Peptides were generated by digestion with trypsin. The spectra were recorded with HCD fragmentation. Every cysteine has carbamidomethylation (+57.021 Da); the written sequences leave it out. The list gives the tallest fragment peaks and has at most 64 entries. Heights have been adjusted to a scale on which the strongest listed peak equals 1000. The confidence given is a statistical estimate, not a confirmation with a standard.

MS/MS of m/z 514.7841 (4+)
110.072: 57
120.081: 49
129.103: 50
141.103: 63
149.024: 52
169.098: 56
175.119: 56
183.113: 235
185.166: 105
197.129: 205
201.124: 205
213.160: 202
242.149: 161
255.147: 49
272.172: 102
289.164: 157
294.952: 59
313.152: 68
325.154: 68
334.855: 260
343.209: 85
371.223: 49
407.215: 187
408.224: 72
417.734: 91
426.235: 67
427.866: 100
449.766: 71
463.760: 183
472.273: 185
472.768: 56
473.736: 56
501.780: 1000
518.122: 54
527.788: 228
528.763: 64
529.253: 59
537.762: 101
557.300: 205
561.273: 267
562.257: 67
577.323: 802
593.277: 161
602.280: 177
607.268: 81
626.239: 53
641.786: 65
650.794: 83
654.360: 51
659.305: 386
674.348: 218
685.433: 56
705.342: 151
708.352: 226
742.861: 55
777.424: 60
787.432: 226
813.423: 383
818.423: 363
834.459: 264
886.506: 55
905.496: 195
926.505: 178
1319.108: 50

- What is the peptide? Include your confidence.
  * KRQVDADLQPAGSLPHAPR, very strong

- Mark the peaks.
  175.119: y1+
272.172: y2+
343.209: y3+
577.323: y5+
289.164: y5++
834.459: y8+
417.734: y8++
905.496: y9+
501.780: y10++
334.855: y10+++
813.423: b7+
407.215: b7++
926.505: b8+
463.760: b8++
527.788: b9++
408.224: b11+++
255.147: y2-NH3+
557.300: y11-NH3++
141.103: internal-PA-CO
169.098: internal-PA
183.113: internal-SL-H2O
201.124: internal-SL
242.149: internal-LQ
313.152: internal-PAGS
426.235: internal-PAGSL
110.072: immonium H